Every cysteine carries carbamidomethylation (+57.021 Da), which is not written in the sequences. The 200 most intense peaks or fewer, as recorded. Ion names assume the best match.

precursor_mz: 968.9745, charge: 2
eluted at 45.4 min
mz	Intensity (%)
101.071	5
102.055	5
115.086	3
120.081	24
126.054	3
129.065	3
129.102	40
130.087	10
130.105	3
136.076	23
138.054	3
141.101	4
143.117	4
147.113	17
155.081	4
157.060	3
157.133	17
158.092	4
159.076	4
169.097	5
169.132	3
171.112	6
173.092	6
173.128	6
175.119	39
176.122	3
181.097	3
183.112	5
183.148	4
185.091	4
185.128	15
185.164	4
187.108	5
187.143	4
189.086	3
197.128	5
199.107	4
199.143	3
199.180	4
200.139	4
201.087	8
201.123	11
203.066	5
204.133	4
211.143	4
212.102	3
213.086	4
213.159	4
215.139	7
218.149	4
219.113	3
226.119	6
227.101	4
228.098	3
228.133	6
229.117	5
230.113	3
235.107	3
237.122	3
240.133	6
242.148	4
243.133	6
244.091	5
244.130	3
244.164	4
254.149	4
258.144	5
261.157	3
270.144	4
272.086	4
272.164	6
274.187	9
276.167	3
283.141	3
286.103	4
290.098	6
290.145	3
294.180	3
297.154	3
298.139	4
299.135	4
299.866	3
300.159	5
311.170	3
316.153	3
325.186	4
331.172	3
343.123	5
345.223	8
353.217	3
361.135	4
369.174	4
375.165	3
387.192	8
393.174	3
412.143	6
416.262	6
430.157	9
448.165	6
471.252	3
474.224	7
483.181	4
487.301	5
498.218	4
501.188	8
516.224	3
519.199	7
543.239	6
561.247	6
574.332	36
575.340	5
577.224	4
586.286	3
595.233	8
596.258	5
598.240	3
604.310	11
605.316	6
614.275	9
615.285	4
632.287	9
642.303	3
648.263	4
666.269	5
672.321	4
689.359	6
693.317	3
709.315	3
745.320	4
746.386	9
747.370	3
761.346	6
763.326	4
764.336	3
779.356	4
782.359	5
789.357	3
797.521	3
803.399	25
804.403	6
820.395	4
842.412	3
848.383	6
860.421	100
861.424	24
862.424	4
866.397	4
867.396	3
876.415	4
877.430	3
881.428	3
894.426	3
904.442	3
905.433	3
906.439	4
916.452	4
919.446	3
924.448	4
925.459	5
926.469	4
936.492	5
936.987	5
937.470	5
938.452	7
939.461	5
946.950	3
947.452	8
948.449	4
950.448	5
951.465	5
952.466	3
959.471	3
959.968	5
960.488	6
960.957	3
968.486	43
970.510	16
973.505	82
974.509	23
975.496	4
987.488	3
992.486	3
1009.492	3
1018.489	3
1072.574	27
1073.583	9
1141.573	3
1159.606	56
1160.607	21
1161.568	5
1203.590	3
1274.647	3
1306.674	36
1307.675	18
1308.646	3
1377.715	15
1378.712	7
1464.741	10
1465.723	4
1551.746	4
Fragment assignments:
m/z 175.12: y1 +R
m/z 274.19: y2 +V
m/z 345.22: y3 +A
m/z 416.26: y4 +A
m/z 487.30: y5 +A
m/z 574.33: y6 +S
m/z 689.36: y7 +D
m/z 746.39: y8 +G
m/z 803.40: y9 +G
m/z 860.42: y10 +G
m/z 973.51: y11 +I
m/z 1072.57: y12 +V
m/z 201.12: b2 +LS
m/z 158.09: y1-NH3
m/z 842.41: y10-H2O
m/z 183.11: b2-H2O
m/z 173.13: a2
m/z 959.97: prec-H2O^2+
m/z 212.10: internal SAA-H2O
m/z 228.13: internal IGG
m/z 230.11: internal SAA
m/z 242.15: internal AAV
m/z 102.06: imm. E
m/z 120.08: imm. F
m/z 176.12: y1 13C
m/z 575.34: y6 13C
m/z 804.40: y9 13C
m/z 861.42: y10 13C
m/z 862.42: y10 13C2
m/z 974.51: y11 13C
m/z 1073.58: y12 13C
Plausible peptides:
1. LSESEAFTVIGGGDSAAAVR, probability 0.90
Chemical formula: C82H133N23O31; Precursor mass error: -10.0 ppm; Explained intensity: 33%; Specificity: one end was not made by the enzyme; Order not fixed by the main ion series: L1-S2, E3-T8

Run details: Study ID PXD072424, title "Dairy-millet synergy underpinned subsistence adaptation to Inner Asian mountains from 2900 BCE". Conditions of this sample: organism: Homo sapiens; material: dental calculus; extract: EDTA demineralization, FASP tryptic digest. Protein cleavage by trypsin. What were the spectra measured on? Q Exactive HF.